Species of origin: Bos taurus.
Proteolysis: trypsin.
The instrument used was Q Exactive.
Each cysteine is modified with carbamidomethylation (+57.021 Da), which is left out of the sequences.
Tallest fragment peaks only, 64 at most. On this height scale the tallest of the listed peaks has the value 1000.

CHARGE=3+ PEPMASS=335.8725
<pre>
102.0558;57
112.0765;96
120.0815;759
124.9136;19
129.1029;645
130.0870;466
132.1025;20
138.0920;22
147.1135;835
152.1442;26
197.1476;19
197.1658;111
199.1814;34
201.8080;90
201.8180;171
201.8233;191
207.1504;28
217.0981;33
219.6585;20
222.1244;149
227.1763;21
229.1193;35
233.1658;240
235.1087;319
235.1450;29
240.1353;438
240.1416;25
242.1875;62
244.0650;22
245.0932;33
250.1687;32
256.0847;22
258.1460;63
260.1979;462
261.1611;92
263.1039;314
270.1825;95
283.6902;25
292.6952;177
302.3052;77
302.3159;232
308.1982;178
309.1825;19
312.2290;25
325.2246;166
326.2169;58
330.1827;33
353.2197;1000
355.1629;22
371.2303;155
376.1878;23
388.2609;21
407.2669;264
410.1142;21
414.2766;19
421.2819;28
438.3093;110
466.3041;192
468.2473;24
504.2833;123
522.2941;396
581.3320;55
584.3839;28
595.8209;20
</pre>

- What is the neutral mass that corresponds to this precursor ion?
  Take the m/z, subtract 1.00728, multiply what remains by 3, and you get 1004.596 Da.

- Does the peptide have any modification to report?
  No, none.

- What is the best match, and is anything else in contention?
  EKLLDFIK, 99%

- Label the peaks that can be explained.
  147.1135 is y1 | 260.1979 is y2 | 407.2669 is y3 | 522.2941 is y4 | 258.1460 is b2 | 371.2303 is b3 | 129.1029 is y1-H2O | 130.0870 is y1-NH3 | 242.1875 is y2-H2O | 504.2833 is y4-H2O | 240.1353 is b2-H2O | 353.2197 is b3-H2O | 466.3041 is b4-H2O | 581.3320 is b5-H2O | 102.0558 is a1 | 199.1814 is internal LL-CO | 227.1763 is internal LL | 229.1193 is internal LD | 233.1658 is internal FI-CO | 235.1087 is internal DF-CO | 261.1611 is internal FI | 263.1039 is internal DF | 376.1878 is internal LDF | 120.0815 is immonium F

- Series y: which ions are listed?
  y1, y2, y3 and y4.